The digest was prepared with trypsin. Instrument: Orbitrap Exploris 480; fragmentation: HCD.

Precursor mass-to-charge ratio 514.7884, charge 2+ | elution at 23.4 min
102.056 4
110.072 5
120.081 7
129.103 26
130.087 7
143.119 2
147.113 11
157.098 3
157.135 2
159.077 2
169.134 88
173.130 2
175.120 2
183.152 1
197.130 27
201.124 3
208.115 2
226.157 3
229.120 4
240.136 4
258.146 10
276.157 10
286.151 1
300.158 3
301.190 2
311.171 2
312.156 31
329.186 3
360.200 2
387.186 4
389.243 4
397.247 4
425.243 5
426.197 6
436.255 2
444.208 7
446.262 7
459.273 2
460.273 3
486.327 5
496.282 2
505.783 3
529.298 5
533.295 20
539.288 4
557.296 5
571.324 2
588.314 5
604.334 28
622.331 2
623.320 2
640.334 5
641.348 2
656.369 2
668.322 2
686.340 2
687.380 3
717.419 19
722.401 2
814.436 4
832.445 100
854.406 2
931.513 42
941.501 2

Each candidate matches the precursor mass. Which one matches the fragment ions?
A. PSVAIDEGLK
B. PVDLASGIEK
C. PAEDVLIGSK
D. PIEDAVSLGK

The answer is B.

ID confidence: 99%
Marked peaks:
mz,ion
102.06,imm E
129.10,y1-H2O
130.09,y1-NH3
147.11,y1
159.08,internal AS
169.13,a2
197.13,b2
201.12,internal DL-CO
229.12,internal DL
258.15,y2-H2O
276.16,y2
300.16,internal DLA
312.16,b3
329.19,internal LASG
389.24,y3
397.25,a4
425.24,b4
446.26,y4
496.28,b5
505.78,precursor-H2O^2
533.30,y5
604.33,y6
640.33,b7
717.42,y7
814.44,y8-H2O
832.45,y8
931.51,y9